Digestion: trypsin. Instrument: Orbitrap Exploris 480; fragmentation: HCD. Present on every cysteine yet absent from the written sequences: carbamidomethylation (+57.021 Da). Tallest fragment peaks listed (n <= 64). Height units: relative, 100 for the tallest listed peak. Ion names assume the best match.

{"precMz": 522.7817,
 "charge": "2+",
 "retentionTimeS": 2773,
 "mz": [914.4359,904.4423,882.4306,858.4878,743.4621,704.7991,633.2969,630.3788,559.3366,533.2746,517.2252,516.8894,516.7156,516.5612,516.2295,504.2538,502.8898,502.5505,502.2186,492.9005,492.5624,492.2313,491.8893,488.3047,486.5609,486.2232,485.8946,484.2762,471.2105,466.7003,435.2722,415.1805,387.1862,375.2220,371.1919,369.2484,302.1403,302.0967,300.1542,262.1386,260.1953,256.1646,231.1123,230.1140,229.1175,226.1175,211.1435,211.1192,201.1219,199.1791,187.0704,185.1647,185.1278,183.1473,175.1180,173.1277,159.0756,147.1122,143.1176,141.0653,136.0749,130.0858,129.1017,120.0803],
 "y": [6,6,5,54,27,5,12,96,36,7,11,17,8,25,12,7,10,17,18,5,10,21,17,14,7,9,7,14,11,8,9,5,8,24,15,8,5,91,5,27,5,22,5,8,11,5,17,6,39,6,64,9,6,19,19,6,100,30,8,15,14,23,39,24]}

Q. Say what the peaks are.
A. y1 +K = 147.1122; y2 +D = 262.1386; y3 +L = 375.2220; y4 +L = 488.3047; y5 +A = 559.3366; y6 +A = 630.3788; y7 +I = 743.4621; y8 +D = 858.4878; b2 +DA = 187.0704; b3 +D = 302.0967; b4 +I = 415.1805; y1-H2O = 129.1017; y1-NH3 = 130.0858; a2 = 159.0756; a4 = 387.1862; int(IA) = 185.1278; int(DI-CO) = 201.1219; int(DI) = 229.1175; int(IAA) = 256.1646; int(ADI) = 300.1542; int(IAAL) = 369.2484; int(ADIA) = 371.1919

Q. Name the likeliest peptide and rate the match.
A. DADIAALLDK
Probability correct: 0.99

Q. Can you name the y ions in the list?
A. y1, y2, y3, y4, y5, y6, y7 and y8.

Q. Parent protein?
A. Osteoclast-stimulating factor 1 (CELE_Y106G6H.14, Q9U2Z5), residues 189 to 198.

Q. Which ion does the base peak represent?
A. The peak at m/z 159.0756 is a2: the first 2 residues (DA), charge 1+, minus CO.

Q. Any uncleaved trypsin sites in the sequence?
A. Missed cleavages: none.